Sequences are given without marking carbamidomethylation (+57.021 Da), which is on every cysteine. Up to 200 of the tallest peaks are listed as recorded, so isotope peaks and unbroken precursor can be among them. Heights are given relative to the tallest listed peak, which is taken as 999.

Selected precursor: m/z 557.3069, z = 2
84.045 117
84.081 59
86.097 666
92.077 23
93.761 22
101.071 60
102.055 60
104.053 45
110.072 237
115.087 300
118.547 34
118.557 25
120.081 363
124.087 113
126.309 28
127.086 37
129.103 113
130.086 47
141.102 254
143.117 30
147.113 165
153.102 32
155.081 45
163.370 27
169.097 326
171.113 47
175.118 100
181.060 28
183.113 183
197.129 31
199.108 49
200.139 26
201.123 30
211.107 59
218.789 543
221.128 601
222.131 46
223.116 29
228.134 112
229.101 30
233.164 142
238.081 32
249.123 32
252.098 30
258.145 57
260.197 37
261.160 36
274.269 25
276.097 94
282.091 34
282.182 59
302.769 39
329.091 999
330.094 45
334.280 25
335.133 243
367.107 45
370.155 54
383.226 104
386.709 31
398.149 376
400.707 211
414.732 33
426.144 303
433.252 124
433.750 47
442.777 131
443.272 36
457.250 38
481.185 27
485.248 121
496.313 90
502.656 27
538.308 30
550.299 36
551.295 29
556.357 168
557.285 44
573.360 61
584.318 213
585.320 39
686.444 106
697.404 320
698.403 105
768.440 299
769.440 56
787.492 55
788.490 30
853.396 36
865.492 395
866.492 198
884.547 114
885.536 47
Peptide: TFPALVYFR, very high
Modified residues: none
Formula: C56H80N12O12
Precursor mass error: -2.3 ppm
Ions assigned: 86.097 is L/I immonium, 120.081 is F immonium, 175.118 is y1, 221.128 is a2, 222.131 is a2 isotope, 249.123 is b2, 282.182 is PAL internal, 433.252 is y7(2+), 433.750 is y7(2+) isotope, 485.248 is y3, 584.318 is y4, 585.320 is y4 isotope, 697.404 is y5, 698.403 is y5 isotope, 768.440 is y6, 769.440 is y6 isotope, 865.492 is y7, 866.492 is y7 isotope

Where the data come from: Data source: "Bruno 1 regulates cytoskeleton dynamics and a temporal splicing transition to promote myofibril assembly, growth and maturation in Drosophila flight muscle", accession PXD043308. The sample was sourced from Drosophila melanogaster. Protease used: trypsin. The peptide ions were fragmented by HCD; the mass spectrometer was Q Exactive HF.